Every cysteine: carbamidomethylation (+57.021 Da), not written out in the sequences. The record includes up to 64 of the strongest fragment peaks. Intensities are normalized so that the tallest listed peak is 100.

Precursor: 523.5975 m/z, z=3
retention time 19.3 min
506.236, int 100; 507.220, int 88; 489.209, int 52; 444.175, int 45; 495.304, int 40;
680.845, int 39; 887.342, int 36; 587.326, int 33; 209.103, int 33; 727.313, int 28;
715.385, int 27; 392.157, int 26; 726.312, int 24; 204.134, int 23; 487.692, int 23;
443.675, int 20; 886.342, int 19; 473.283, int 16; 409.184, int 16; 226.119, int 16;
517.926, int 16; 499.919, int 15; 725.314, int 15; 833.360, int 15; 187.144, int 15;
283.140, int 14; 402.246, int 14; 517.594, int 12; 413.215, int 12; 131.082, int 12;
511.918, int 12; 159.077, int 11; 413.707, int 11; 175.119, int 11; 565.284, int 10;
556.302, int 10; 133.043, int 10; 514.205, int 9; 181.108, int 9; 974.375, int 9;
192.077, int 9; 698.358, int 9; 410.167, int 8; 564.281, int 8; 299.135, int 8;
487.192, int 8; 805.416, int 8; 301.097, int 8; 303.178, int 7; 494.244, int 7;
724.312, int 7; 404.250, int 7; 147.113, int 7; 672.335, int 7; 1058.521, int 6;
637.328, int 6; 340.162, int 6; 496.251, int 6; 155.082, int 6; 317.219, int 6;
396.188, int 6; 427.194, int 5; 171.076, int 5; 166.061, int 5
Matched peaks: 175.12 [y1], 181.11 [a2], 209.10 [b2], 303.18 [y2], 402.25 [y3], 413.22 [int VQNA], 473.28 [y4], 499.92 [y13+++], 517.59 [prec-H2O+++], 517.93 [prec-NH3+++], 587.33 [y5], 637.33 [y11++], 672.34 [y12-NH3++], 680.85 [y12++], 698.36 [y6-NH3], 715.39 [y6], 1058.52 [y9]
First choice: AHSSKDEVQNAVQR (0.99)
PTMs: none | Formula: C63H105N23O24 | Matched intensity: 25% | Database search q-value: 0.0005 | Protein's organism: Homo sapiens | Observed mass: 1567.771 Da | Peptide ends: one end was not made by the enzyme | Stretches of unproven order: S4-K5, D6-V8

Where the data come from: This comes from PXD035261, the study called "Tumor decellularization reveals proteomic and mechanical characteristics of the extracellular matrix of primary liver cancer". The sample analysed here came from Homo sapiens. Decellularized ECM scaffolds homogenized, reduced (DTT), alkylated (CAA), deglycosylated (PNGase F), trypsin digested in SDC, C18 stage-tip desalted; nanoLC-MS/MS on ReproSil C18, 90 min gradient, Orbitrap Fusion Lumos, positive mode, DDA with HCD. Proteins were subjected to digestion with trypsin. Instrument and fragmentation method: Orbitrap Fusion Lumos, HCD.